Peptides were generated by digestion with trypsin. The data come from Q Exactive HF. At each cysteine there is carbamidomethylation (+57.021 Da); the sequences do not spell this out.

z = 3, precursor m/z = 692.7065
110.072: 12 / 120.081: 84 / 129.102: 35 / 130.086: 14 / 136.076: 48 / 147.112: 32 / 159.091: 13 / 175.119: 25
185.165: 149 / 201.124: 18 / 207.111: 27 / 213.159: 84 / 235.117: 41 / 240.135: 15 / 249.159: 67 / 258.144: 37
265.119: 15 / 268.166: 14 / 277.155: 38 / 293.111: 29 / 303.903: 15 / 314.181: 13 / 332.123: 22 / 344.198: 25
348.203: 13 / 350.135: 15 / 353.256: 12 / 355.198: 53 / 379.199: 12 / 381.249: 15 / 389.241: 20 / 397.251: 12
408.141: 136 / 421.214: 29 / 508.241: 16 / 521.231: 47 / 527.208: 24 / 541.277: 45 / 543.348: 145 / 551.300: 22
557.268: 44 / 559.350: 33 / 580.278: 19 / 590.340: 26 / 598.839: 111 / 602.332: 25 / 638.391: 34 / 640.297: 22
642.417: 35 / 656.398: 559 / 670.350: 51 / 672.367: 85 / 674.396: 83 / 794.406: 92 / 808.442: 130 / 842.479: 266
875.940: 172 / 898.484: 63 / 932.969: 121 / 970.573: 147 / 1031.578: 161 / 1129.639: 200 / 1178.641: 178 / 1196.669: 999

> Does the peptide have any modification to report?
No, there is none to report.

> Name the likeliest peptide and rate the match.
VIIYEDFPEKWPGLIEK (99%)

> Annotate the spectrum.
147.112 [y1], 389.241 [y3], 559.350 [y5], 656.398 [y6], 842.479 [y7], 970.573 [y8], 1196.669 [y10], 598.839 [y10++], 672.367 [y11++], 794.406 [y13++], 875.940 [y14++], 213.159 [b2], 129.102 [y1-H2O], 130.086 [y1-NH3], 258.144 [y2-H2O], 638.391 [y6-H2O], 185.165 [a2], 249.159 [internal-IY-CO], 265.119 [internal-YE-CO], 268.166 [internal-PGL], 277.155 [internal-IY], 293.111 [internal-YE], 355.198 [internal-PEK], 381.249 [internal-PGLI], 408.141 [internal-YED], 541.277 [internal-PEKW], 120.081 [imm(F)], 136.076 [imm(Y)], 159.091 [imm(W)]